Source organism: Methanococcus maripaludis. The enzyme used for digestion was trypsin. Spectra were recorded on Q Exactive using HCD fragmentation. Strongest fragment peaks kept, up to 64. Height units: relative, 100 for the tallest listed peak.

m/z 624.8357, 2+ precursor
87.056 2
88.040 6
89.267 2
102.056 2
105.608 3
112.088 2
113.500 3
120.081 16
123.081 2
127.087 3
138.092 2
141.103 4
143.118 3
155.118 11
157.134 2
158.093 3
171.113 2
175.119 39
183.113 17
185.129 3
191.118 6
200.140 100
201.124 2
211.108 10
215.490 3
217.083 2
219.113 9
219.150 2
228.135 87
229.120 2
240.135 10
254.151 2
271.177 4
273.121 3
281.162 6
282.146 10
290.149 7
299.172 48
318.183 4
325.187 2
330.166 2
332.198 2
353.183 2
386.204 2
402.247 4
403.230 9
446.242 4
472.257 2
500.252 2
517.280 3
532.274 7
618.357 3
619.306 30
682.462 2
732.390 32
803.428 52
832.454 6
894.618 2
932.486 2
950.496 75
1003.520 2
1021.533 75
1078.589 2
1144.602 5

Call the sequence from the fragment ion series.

The precursor m/z of 624.8357 at charge 2+ translates to a neutral mass of 1247.657 Da.

y ladder as read from the C-terminus, with water plus a proton (19.018) as the base:
y1 175.119: +156.101 = R
y2 290.149: +115.030 = D
y3 403.230: +113.081 = L/I
y4 532.274: +129.044 = E
y5 619.306: +87.032 = S
y6 732.390: +113.084 = L/I
y7 803.428: +71.038 = A
y8 950.496: +147.068 = F
y9 1021.533: +71.037 = A
MH+ - last y ion: 227.13 = a mass that would fit A + R, or L/I + N, or Q + V

From a start of one proton (1.007), the b ions read from the N-terminal end:
b2 228.135: +227.128 = a mass that would fit A + R, or L/I + N, or Q + V
b3 299.172: +71.037 = A
b4 446.242: +147.070 = F
b5 517.280: +71.038 = A

Partial sequence: <gap 227.128>AFALSELDR. Leu and Ile weigh the same, so both are written L.

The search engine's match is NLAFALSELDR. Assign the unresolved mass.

- NL: calculated 227.127, observed 227.128
Peptide mass: 1247.651 Da (calculated).

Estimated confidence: 0.99
Peak assignments:
  87.056 a(1)
  88.040 imm(D)
  102.056 imm(E)
  112.088 imm(R-NH3)
  120.081 imm(F)
  157.134 int(LA-CO)
  158.093 y(1)-NH3
  175.119 y(1)
  183.113 int(LS-H2O)
  185.129 int(LA)
  191.118 int(AF-CO)
  200.140 a(2)
  201.124 int(LS)
  211.108 b(2)-NH3
  217.083 int(SE)
  219.113 int(AF)
  228.135 b(2)
  229.120 int(LD)
  271.177 a(3)
  273.121 y(2)-NH3
  281.162 b(3)-H2O
  282.146 b(3)-NH3
  290.149 y(2)
  299.172 b(3)
  330.166 int(LSE)
  332.198 int(LAF)
  386.204 y(3)-NH3
  403.230 y(3)
  446.242 b(4)
  500.252 b(5)-NH3
  517.280 b(5)
  532.274 y(4)
  619.306 y(5)
  732.390 y(6)
  803.428 y(7)
  932.486 y(8)-H2O
  950.496 y(8)
  1003.520 y(9)-H2O
  1021.533 y(9)